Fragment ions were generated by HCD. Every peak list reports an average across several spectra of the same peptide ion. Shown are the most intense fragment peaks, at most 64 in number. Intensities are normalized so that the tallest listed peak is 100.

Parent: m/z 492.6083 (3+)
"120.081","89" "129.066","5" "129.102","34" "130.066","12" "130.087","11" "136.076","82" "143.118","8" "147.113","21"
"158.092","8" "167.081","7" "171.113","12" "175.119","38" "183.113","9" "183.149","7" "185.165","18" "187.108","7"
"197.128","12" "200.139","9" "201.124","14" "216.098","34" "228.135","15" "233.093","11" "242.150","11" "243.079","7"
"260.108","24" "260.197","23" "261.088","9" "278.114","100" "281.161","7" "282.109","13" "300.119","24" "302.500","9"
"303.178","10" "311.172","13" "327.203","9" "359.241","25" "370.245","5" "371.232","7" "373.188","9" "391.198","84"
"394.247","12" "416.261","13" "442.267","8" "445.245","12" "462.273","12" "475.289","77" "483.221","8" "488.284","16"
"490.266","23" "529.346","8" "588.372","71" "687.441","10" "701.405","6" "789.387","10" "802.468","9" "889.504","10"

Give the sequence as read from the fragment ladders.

Precursor: m/z 492.6083; charge: 3+; neutral mass: 1474.803 Da.

y ions, from the C-terminus, starting at water plus a proton (19.018):
y1 147.113: +128.095 = K
y2 260.197: +113.084 = L/I
y4 475.289: +215.092 = perhaps N + T, or Q + S (order unknown)
y5 588.372: +113.083 = L/I
y6 687.441: +99.069 = V
y7 802.468: +115.027 = D
y8 889.504: +87.036 = S
Difference between MH+ and the last y ion: 586.31 = an unassigned stretch

The b-ion series, read from the N-terminus, with a start of 1.007 (one proton):
b2 278.114: +277.107 = perhaps N + Y (order unknown)
b3 391.198: +113.084 = L/I
b4 490.266: +99.068 = V

Joining the ladders at b 490.266 and y 889.504: 97.05 = P

So far the sequence reads {277.107}LVPSDVL{215.092}LK, with masses in place of the unread parts. L = Leu or Ile.

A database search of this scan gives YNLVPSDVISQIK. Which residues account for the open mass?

277.107: YN, 277.106 by calculation
215.092: SQ, 215.091 by calculation
Total: 1474.803 Da calculated, 1474.803 Da from the precursor.

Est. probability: 99%
Fragment assignments:
mz,ion
147.113,y1
260.197,y2
475.289,y4
588.372,y5
687.441,y6
802.468,y7
889.504,y8
278.114,b2
391.198,b3
490.266,b4
129.102,y1-H2O
130.087,y1-NH3
370.245,y3-H2O
371.232,y3-NH3
261.088,b2-NH3
373.188,b3-H2O
462.273,a4
183.113,int. IS-H2O
197.128,int. VP
200.139,int. NL-CO
201.124,int. IS
216.098,int. SQ
228.135,int. NL
242.150,int. QI
282.109,int. PSD-H2O
300.119,int. PSD
327.203,int. NLV
442.267,int. ISQI
136.076,Imm-Y